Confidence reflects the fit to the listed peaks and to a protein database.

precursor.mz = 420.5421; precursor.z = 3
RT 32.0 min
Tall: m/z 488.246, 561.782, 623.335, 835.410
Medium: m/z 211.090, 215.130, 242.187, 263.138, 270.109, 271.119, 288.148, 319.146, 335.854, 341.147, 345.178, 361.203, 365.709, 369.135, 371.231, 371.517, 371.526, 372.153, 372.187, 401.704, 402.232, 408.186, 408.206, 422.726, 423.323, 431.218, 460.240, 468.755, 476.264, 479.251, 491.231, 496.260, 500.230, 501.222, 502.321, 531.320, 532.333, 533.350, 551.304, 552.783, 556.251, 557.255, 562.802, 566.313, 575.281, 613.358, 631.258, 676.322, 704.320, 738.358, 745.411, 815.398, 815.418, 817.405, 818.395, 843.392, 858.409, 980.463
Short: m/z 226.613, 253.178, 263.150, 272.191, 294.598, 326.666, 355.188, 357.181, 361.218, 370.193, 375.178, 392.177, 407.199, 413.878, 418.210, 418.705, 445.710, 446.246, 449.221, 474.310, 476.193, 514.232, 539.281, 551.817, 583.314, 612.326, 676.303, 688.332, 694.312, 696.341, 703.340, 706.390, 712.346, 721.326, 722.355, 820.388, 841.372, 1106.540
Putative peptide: HMRPDGFRPF
Confidence: 0.99
Mods: none; Mass error: +1.2 ppm; Share of listed intensity explained: 35%; Bonds covered: 8 of 9; Precursor neutral mass: 1258.604 Da; Termini: one end was not made by the enzyme; Residues the ladder does not order: P9-F10
Ions assigned: {"y(2)+": 263.14, "PDG internal": 270.11, "b(5)++": 319.15, "b(3)-H2O+": 407.20, "b(3)-NH3+": 408.19, "y(7)++": 418.21, "y(8)++": 496.26, "MRPD internal": 500.23, "y(9)-H2O++": 552.78, "y(9)++": 561.78, "y(4)+": 566.31, "y(5)+": 623.34, "b(6)-H2O+": 676.30, "b(6)+": 694.31, "y(6)-NH3+": 721.33, "y(6)+": 738.36, "y(7)-H2O+": 817.41, "y(7)-NH3+": 818.40, "y(7)+": 835.41, "b(7)+": 841.37, "b(8)-NH3+": 980.46}

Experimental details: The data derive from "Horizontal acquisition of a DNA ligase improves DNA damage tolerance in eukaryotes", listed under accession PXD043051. The sample originates from Adineta vaga. Recorded for this sample: material: whole animal soluble protein extract. Enzymatic digestion was performed using trypsin. Which instrument? timsTOF Pro.